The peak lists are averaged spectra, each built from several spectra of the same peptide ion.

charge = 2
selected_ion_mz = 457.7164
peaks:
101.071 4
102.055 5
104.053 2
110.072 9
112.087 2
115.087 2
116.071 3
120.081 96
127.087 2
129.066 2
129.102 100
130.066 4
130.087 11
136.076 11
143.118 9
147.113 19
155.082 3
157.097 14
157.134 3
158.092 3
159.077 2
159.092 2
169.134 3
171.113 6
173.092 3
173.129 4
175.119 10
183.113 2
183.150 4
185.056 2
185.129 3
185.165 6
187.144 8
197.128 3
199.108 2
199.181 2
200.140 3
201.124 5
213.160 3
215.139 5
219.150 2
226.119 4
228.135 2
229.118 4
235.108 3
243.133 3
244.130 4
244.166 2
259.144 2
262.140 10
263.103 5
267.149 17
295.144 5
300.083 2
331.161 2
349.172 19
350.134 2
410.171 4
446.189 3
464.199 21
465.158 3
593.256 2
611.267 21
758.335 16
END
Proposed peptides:
* GVFFDSDK 0.99
PTMs: none
Formula: C42H59N9O14
Bond coverage: 6 of 7
Protein match: DNA-directed RNA polymerase subunit beta (rpoB, P0A8V2)
Protein positions: 154-161
Organism: Escherichia coli
Order not fixed by the main ion series: G1-V2
Explained peaks: imm(F) (120.081), a2 (129.102), y1-NH3 (130.087), y1 (147.113), b2 (157.097), int(FD-CO) (235.108), y2-H2O (244.130), y2 (262.140), int(FD) (263.103), int(FF-CO) (267.149), int(FF) (295.144), y3-H2O (331.161), y3 (349.172), int(FDS) (350.134), int(FFD) (410.171), y4-H2O (446.189), y4 (464.199), int(FDSD) (465.158), y5-H2O (593.256), y5 (611.267), y6 (758.335)

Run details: Source organism: Escherichia coli. Tandem mass spectra were obtained by HCD.